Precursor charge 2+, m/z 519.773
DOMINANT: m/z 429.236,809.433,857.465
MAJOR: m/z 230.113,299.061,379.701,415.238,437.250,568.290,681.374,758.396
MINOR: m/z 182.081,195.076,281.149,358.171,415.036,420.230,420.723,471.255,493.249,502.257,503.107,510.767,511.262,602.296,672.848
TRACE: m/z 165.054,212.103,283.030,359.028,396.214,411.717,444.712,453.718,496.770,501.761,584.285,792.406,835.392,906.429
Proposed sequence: TQQLMRVY, 99%
Backbone bonds with an ion: 6 of 7 | Order not fixed by the main ion series: T1-Q2
Identified fragments: 182.08 is y1+ +Y; 281.15 is y2+ +V; 437.25 is y3+ +R; 568.29 is y4+ +M; 681.37 is y5+ +L; 809.43 is y6+ +Q; 230.11 is b2+ +TQ; 358.17 is b3+ +Q; 471.26 is b4+ +L; 602.30 is b5+ +M; 758.40 is b6+ +R; 379.70 is b6++; 857.47 is b7+ +V; 429.24 is b7++; 792.41 is y6-NH3+; 212.10 is b2-H2O+; 584.29 is b5-H2O+; 420.72 is b7-NH3++; 510.77 is precursor-H2O++; 511.26 is precursor-NH3++

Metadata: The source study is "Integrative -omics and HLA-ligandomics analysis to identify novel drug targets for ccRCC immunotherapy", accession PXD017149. Biological source: Homo sapiens. Conditions of this sample: material: tumor tissue; clinical group: clear cell renal cell carcinoma; extract: HLA class I peptides (W6/32 immunoprecipitation). The peptides were not produced by a protease digestion step. The mass spectrometer used was LTQ Orbitrap, with CID as the fragmentation method.